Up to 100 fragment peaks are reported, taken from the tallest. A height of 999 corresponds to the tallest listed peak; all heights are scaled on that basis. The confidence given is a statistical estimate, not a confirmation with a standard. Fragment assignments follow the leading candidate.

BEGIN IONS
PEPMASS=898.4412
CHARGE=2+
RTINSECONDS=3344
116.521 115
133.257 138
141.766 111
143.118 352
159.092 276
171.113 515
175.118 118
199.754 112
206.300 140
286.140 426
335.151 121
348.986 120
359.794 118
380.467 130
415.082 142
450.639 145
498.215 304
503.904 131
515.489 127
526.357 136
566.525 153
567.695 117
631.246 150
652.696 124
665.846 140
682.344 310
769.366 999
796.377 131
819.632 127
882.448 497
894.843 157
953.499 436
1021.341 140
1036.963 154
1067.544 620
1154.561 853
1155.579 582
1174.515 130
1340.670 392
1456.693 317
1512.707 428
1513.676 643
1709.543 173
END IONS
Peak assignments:
- y6, 769.366
- y10, 1154.561
- y9, 1067.544
- b2, 171.113
- y7, 882.448
- y8, 953.499
- y13, 1512.707
- int(LGD), 286.140
- a2, 143.118
- y5, 682.344
- y3, 498.215
- immonium W, 159.092
- y2, 335.151
- y1, 175.118
Suggested sequence: GILGDWSNAISALYC[Carbamidomethyl]R
How sure: 0.99
Runners-up: none in contention
Chemical formula: C79H122N22O24S | Calculated monoisotopic mass: 1794.8723 Da | Precursor error: -2.5 ppm | Cleavages seen: 11 of 15 | Source protein: Syncollin (SYCN, Q0VAF6) | Location: 117-132 | Species: Homo sapiens | Residues whose order the peaks leave open: G1-I2, G4-W6, A12-L13

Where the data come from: Source species: Homo sapiens. Protein cleavage by trypsin. Precursors were fragmented using HCD.